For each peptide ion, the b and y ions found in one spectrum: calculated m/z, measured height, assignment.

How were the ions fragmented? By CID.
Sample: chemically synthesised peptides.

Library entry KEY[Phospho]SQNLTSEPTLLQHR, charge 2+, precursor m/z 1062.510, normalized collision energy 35
(312.18,2%) = y2
(440.24,11%) = y3
(501.17,2%) = b3
(553.32,14%) = y4
(588.21,2%) = b4
(666.40,7%) = y5
(716.27,4%) = b5
(767.45,2%) = y6
(768.91,1%) = y13++
(786.35,2%) = b13++
(812.43,2%) = y14++
(830.31,6%) = b6
(864.51,100%) = y7
(933.94,6%) = y15++
(943.39,15%) = b7
(975.45,5%) = b16++
(993.55,19%) = y8
(998.46,14%) = y16++
(1044.44,42%) = b8
(1080.58,29%) = y9
(1131.47,4%) = b9
(1181.63,35%) = y10
(1260.51,34%) = b10
(1294.71,8%) = y11
(1357.57,1%) = b11
(1408.75,12%) = y12
(1458.61,2%) = b12
(1536.81,2%) = y13
(1571.70,5%) = b13
(1623.84,4%) = y14
(1684.78,7%) = b14
(1812.84,4%) = b15
(1949.90,7%) = b16

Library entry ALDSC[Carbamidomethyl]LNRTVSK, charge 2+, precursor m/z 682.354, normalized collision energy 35
(234.14,16%) = y2
(300.16,3%) = b3
(333.21,4%) = y3
(387.19,1%) = b4
(409.25,3%) = y7++
(434.26,7%) = y4
(489.26,3%) = y8++
(516.25,7%) = b9++
(532.78,100%) = y9++
(547.22,3%) = b5
(565.78,1%) = b10++
(590.36,35%) = y5
(609.30,3%) = b11++
(646.84,7%) = y11++
(660.30,15%) = b6
(704.40,12%) = y6
(817.49,11%) = y7
(930.45,10%) = b8
(977.52,5%) = y8
(1031.49,8%) = b9
(1064.55,7%) = y9
(1130.56,59%) = b10
(1179.58,9%) = y10
(1217.59,22%) = b11

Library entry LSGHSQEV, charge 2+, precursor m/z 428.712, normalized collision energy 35
(201.12,8%) = b2
(247.13,5%) = y2
(300.14,4%) = y5++
(370.17,100%) = b7++
(372.17,3%) = y7++
(375.19,3%) = y3
(395.20,8%) = b4
(462.22,4%) = y4
(482.24,3%) = b5
(610.29,26%) = b6
(656.30,18%) = y6
(739.34,56%) = b7
(743.33,15%) = y7

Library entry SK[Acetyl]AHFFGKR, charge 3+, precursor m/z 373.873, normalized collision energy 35
(175.12,3%) = y1
(233.62,1%) = b4++
(254.16,2%) = y4++
(258.14,12%) = b2
(307.16,2%) = b5++
(327.69,11%) = y5++
(329.18,3%) = b3
(360.24,9%) = y3
(396.22,10%) = y6++
(431.74,100%) = y7++
(466.24,7%) = b4
(473.25,1%) = b8++
(507.30,8%) = y4
(516.79,11%) = y8++
(613.31,1%) = b5
(654.37,6%) = y5

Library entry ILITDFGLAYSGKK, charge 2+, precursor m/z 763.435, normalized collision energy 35
(227.18,9%) = b2
(332.23,4%) = y3
(340.26,6%) = b3
(383.73,2%) = y7++
(419.26,13%) = y4
(441.31,6%) = b4
(485.77,5%) = y9++
(543.28,5%) = y10++
(556.33,8%) = b5
(582.32,23%) = y5
(593.81,24%) = y11++
(650.35,100%) = y12++
(653.36,30%) = y6
(690.38,4%) = b13++
(703.40,9%) = b6
(706.89,42%) = y13++
(823.47,40%) = y8
(873.51,6%) = b8
(944.55,6%) = b9
(970.54,52%) = y9
(1085.56,33%) = y10
(1107.61,3%) = b10
(1186.61,61%) = y11
(1194.64,2%) = b11
(1299.69,34%) = y12
(1379.76,2%) = b13

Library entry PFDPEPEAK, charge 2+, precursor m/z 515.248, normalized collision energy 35
(218.15,9%) = y2
(245.13,19%) = b2
(360.16,68%) = b3
(444.25,19%) = y4
(457.21,1%) = b4
(573.29,2%) = y5
(586.25,14%) = b5
(670.34,100%) = y6
(785.37,83%) = y7
(812.35,14%) = b7
(883.38,7%) = b8
(932.44,15%) = y8

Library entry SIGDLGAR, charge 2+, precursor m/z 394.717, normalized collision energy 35
(201.12,26%) = b2
(258.14,1%) = b3
(303.18,6%) = y3
(351.20,1%) = y7++
(373.17,3%) = b4
(416.26,4%) = y4
(486.26,3%) = b5
(531.29,2%) = y5
(588.31,100%) = y6

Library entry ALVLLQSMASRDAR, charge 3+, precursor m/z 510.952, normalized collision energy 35
(185.13,10%) = b2
(246.16,7%) = y2
(284.20,10%) = b3
(302.66,1%) = y5++
(338.18,3%) = y6++
(397.28,8%) = b4
(403.70,2%) = y7++
(447.22,6%) = y8++
(567.79,22%) = y10++
(624.33,35%) = y11++
(638.42,2%) = b6
(643.35,3%) = b12++
(673.86,100%) = y12++
(675.35,12%) = y6

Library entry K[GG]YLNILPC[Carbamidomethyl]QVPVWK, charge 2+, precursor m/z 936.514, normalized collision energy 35
(333.19,4%) = y2
(406.21,7%) = b2
(432.26,2%) = y3
(519.29,11%) = b3
(529.31,33%) = y4
(628.38,4%) = y5
(633.34,5%) = b4
(733.91,1%) = y12++
(746.42,29%) = b5
(756.44,2%) = y6
(815.44,1%) = y13++
(859.50,69%) = b6
(863.46,4%) = b13++
(916.47,2%) = y7
(956.56,2%) = b7
(1013.52,100%) = y8
(1116.59,1%) = b8
(1126.61,52%) = y9
(1239.69,10%) = y10
(1244.65,3%) = b9
(1343.71,29%) = b10
(1353.73,15%) = y11
(1440.77,4%) = b11
(1466.82,12%) = y12
(1539.84,5%) = b12
(1725.91,2%) = b13

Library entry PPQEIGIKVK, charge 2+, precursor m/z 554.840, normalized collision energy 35
(195.11,5%) = b2
(246.18,18%) = y2
(323.17,5%) = b3
(374.28,10%) = y3
(432.25,3%) = b8++
(452.21,17%) = b4
(457.79,13%) = y8++
(481.79,88%) = b9++
(487.36,3%) = y4
(506.31,100%) = y9++
(544.38,18%) = y5
(565.30,12%) = b5
(622.32,5%) = b6
(657.47,16%) = y6
(735.40,48%) = b7
(786.51,11%) = y7
(863.50,66%) = b8
(914.57,10%) = y8
(962.57,43%) = b9
(1011.62,16%) = y9

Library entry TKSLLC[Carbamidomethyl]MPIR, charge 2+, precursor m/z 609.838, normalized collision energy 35
(230.15,16%) = b2
(317.18,4%) = b3
(385.26,11%) = y3
(430.27,6%) = b4
(516.30,13%) = y4
(543.35,14%) = b5
(559.31,11%) = y9++
(676.33,42%) = y5
(703.38,5%) = b6
(789.41,33%) = y6
(834.42,9%) = b7
(902.50,25%) = y7
(989.53,100%) = y8
(1044.56,5%) = b9

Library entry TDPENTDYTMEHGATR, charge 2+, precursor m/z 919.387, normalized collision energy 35
(404.23,3%) = y4
(541.28,4%) = y5
(557.22,3%) = b5
(670.33,3%) = y6
(698.30,4%) = y12++
(762.82,1%) = y13++
(773.29,1%) = b7
(801.37,4%) = y7
(811.35,100%) = y14++
(868.86,1%) = y15++
(902.41,7%) = y8
(1065.48,8%) = y9
(1180.51,4%) = y10
(1281.55,3%) = y11
(1297.49,1%) = b11
(1395.60,2%) = y12
(1434.55,1%) = b12

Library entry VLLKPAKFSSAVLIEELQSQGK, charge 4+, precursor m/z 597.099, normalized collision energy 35
(204.13,3%) = y2
(274.15,2%) = y5++
(326.24,2%) = b3
(330.69,3%) = y6++
(332.19,4%) = y3
(395.21,3%) = y7++
(419.22,27%) = y4
(452.29,4%) = b13+++
(459.73,5%) = y8++
(489.98,11%) = b14+++
(516.27,3%) = y9++
(533.00,23%) = b15+++
(536.33,1%) = b10++
(547.28,34%) = y5
(551.39,2%) = b5
(571.85,3%) = b11++
(572.81,2%) = y10++
(576.01,24%) = b16+++
(588.66,29%) = y16+++
(613.70,29%) = b17+++
(621.38,12%) = b12++
(622.43,3%) = b6
(656.39,13%) = b18+++
(660.37,11%) = y6
(677.93,51%) = b13++
(685.40,19%) = b19+++
(687.38,1%) = y19+++
(701.38,1%) = y13++
(725.08,2%) = y20+++
(728.09,5%) = b20+++
(734.47,59%) = b14++
(747.09,10%) = b21+++
(762.77,1%) = y21+++
(789.41,13%) = y7
(798.99,31%) = b15++
(863.51,100%) = b16++
(918.45,6%) = y8
(920.05,6%) = b17++
(984.08,1%) = b18++
(984.62,2%) = b9